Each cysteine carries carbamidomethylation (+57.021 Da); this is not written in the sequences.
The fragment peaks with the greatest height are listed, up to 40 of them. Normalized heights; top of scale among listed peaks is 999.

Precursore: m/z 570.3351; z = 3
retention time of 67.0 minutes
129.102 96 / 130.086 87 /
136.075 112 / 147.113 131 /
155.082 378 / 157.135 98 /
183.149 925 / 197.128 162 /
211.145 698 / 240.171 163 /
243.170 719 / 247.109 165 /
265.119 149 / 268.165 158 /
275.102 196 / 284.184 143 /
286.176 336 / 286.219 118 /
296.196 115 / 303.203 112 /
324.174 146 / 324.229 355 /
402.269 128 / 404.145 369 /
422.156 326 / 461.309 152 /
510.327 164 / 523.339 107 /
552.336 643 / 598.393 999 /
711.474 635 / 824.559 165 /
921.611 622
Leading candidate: EYEVPGIPILPVVGVK
Certainty: high, 99%
Elemental formula: C82H133N17O22; Precursor mass error: +1.4 ppm; Intensity explained: 75%; Bond coverage: 8 of 15; Source protein: TonB family protein (MXAN_0821, Q1DE39); Position in protein: 902-917; Organism: Myxococcus xanthus; Observed mass: 1707.983 Da; Order not fixed by the main ion series: E1-E3, V4-I7, P11-V12, G14-V15
Peaks accounted for: y1 at 147.113 | y3 at 303.203 | y4 at 402.269 | y6 at 598.393 | y7 at 711.474 | y8 at 824.559 | y9 at 921.611 | y9++ at 461.309 | b3 at 422.156 | y1-H2O at 129.102 | y1-NH3 at 130.086 | y3-NH3 at 286.176 | b2-H2O at 275.102 | b3-H2O at 404.145 | a2 at 265.119 | int. PG at 155.082 | int. IP-CO at 183.149 | int. VP at 197.128 | int. IP at 211.145 | int. PGI at 268.165 | int. PVV at 296.196 | int. IPI at 324.229 | Imm-Y at 136.075

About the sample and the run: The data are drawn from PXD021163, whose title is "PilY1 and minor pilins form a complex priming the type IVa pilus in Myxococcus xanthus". In terms of species, the sample is from Myxococcus xanthus DK 1622. The sample: strain: DK1622 derivative. The peptides result from digestion with trypsin. Acquisition was done on Q Exactive.